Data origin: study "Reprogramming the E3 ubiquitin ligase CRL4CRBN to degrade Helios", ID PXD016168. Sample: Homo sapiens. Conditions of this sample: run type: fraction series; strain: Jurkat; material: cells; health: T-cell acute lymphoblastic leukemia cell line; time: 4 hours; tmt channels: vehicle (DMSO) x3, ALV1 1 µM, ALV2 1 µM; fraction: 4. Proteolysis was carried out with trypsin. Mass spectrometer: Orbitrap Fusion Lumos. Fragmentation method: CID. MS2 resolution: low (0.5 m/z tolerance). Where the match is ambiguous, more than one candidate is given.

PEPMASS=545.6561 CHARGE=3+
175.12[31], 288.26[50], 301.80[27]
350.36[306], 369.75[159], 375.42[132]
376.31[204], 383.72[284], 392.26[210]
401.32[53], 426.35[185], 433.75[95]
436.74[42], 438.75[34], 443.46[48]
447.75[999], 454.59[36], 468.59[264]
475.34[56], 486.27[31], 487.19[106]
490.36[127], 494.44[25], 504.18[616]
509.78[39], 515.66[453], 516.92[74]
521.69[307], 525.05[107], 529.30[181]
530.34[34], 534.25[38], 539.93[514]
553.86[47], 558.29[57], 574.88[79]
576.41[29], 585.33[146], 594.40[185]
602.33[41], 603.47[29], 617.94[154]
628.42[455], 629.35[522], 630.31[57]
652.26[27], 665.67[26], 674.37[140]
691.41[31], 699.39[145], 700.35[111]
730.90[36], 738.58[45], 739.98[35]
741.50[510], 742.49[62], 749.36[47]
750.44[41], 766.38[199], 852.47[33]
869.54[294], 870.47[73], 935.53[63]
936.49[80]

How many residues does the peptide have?
The peptide has 12 residues.

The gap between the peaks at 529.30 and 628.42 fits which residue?
Here the gap is 99.12, a match for valine (V) with its residue mass of 99.07.

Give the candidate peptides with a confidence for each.
[TMT6plex]-QEAAHQIVQLIR
Est. probability: 99%

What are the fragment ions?
175.12 [y1], 288.26 [y2], 383.72 [b5++ or y10+++], 401.32 [y3], 447.75 [b6++], 487.19 [b2], 504.18 [b7++ or y8++], 529.30 [y4], 553.86 [b8++], 558.29 [b3], 574.88 [y10++], 617.94 [b9++], 628.42 [y5], 629.35 [b4], 674.37 [b10++], 730.90 [b11++], 741.50 [y6], 742.49 [y6 M+1], 749.36 [b5-NH3], 766.38 [b5], 869.54 [y7], 870.47 [y7 M+1]